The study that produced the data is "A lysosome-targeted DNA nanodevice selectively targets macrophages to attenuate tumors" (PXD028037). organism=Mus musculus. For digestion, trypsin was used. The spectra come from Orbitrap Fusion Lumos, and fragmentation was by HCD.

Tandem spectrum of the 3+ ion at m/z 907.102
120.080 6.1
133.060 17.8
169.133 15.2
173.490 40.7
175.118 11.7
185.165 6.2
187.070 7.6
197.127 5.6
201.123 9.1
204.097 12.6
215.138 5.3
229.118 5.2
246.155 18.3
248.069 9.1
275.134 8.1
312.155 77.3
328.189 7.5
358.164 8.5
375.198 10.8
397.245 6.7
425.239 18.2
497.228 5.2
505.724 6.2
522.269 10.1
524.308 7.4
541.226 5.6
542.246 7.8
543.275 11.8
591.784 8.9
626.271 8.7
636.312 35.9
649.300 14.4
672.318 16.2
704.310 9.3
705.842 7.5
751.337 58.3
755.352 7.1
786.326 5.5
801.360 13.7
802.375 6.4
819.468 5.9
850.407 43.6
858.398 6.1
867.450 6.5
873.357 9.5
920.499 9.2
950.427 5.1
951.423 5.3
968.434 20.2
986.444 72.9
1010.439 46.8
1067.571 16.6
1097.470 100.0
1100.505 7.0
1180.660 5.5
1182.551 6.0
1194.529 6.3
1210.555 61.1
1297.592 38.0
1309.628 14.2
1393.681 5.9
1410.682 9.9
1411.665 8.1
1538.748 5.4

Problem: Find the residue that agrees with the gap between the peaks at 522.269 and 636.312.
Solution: The difference is 114.043, which corresponds to asparagine (N), residue mass 114.043.

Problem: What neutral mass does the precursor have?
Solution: Mass (neutral) 2718.284 Da, computed as (m/z − 1.00728) × 3.

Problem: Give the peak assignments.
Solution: 175.118 (y1+), 246.155 (y2+), 375.198 (y3+), 522.269 (y4+), 636.312 (y5+), 751.337 (y6+), 850.407 (y7+), 1010.439 (y8+), 505.724 (y8++), 1097.470 (y9+), 1210.555 (y10+), 1309.628 (y11+), 201.123 (b2+), 543.275 (b6+), 672.318 (b7+), 801.360 (b8+), 858.398 (b9+), 986.444 (b10+), 1182.551 (b12+), 1297.592 (b13+), 1410.682 (b14+), 968.434 (b10-H2O+), 169.133 (int(PV-CO)), 187.070 (int(EG)), 197.127 (int(PV)), 229.118 (int(DL)), 248.069 (int(SC[+57.0215])), 312.155 (int(PVD)), 328.189 (int(VDL)), 425.239 (int(PVDL)), 524.308 (int(PVDLV)), 120.080 (imm F)

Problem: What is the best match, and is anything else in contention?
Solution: ISN[+0.9840]GGLEEGQPVDLVLSC[+57.0215]VDNFEAR
Certainty: fairly confident